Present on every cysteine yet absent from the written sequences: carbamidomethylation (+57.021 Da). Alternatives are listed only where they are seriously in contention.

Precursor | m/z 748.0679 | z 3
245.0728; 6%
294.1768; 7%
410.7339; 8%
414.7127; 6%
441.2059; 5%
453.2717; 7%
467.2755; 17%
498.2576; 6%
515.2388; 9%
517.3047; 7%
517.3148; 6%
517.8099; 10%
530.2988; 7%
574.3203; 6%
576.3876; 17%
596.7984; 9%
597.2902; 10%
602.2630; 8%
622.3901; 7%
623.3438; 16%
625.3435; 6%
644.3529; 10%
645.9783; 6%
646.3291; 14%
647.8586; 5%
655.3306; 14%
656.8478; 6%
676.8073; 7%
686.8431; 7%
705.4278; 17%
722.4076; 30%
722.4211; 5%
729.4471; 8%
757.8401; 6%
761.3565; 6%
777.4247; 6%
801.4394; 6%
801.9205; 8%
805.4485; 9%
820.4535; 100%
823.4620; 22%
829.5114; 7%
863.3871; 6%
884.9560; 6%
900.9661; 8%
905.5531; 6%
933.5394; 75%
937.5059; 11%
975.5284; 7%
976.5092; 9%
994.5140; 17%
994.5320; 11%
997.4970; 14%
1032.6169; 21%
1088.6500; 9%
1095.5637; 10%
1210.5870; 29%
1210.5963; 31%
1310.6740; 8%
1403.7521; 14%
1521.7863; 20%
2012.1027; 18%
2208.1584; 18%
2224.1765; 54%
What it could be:
- HIILVEDIVDTGNTVESLFK	0.99
Modifications: none
Molecular formula: C101H164N24O33
Theoretical neutral mass: 2241.1893 Da
Precursor error: -3.3 ppm
Share of listed intensity explained: 56%
Bond coverage: 12 of 19
Organism: Chryseobacterium nematophagum
Measured neutral mass: 2241.182 Da
Identified fragments:
294.1768  y(2)
623.3438  y(5)
722.4076  y(6)
823.4620  y(7)
937.5059  y(8)
994.5140  y(9)
1095.5637  y(10)
1210.5963  y(11)
655.3306  y(12)++
576.3876  b(5)
705.4278  b(6)
820.4535  b(7)
410.7339  b(7)++
933.5394  b(8)
467.2755  b(8)++
1032.6169  b(9)
574.3203  b(10)++
805.4485  y(7)-H2O
976.5092  y(9)-H2O
596.7984  y(11)-H2O++
597.2902  y(11)-NH3++
646.3291  y(12)-H2O++
644.3529  b(12)-H2O++
801.4394  b(15)-H2O++
801.9205  b(15)-NH3++

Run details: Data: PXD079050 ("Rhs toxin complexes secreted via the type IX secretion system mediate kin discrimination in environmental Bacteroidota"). The sample under study is from Chryseobacterium nematophagum. The digest was prepared with trypsin. For these measurements the instrument was timsTOF HT.